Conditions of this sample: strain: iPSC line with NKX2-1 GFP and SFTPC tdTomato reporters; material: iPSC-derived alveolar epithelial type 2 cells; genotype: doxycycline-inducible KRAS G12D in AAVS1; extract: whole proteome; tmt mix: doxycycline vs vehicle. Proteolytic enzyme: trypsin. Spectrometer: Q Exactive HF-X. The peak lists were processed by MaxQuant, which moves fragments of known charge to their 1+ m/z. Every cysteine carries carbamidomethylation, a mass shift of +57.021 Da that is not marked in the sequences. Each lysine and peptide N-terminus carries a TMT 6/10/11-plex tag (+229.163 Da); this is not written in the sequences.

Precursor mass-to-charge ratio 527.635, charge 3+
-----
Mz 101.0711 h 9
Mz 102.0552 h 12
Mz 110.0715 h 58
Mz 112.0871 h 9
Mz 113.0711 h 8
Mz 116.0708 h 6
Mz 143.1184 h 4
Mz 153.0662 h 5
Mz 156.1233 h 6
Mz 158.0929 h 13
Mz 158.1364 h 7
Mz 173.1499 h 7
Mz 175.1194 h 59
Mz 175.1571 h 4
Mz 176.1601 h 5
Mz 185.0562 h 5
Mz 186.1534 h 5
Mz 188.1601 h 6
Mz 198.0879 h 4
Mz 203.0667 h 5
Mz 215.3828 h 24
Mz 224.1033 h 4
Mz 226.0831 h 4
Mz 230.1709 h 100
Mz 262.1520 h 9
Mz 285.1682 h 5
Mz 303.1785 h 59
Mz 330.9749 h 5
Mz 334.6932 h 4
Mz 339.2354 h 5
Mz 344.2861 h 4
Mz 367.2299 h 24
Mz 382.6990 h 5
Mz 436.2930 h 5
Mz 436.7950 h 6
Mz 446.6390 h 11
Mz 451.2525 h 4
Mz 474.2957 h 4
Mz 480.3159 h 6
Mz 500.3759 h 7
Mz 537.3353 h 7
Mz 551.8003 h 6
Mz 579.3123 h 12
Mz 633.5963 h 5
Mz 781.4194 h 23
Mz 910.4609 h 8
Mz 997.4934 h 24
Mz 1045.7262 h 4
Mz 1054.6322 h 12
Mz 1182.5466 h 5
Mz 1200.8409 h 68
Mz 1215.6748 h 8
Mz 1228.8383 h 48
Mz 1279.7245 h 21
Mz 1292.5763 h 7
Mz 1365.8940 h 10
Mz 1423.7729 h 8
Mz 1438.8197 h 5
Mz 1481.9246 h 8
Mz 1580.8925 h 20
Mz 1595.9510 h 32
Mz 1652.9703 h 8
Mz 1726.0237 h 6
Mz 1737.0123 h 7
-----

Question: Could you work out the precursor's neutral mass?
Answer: Applying (m/z − 1.00728) × 3 yields 1579.883 Da.

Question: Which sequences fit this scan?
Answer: HIGPGDKDQR, confident

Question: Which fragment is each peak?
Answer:
230.17 → whole tag
175.12 → y1
303.18 → y2
110.07 → imm H
367.23 → b1
1580.89 → prec
158.09 → y1-NH3
101.07 → imm Q
112.09 → imm R-NH3
537.34 → b3
480.32 → b2
339.24 → a1
285.17 → y2-H2O

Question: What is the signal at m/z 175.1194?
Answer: At m/z 175.1194 the ion is y1, which denotes the last residue (R), charge 1+.

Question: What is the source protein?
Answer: Glycine dehydrogenase (decarboxylating), mitochondrial (GLDC, P23378), residues 67 to 76.

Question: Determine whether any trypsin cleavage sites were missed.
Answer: The enzyme failed to cut after K7, giving a count of 1.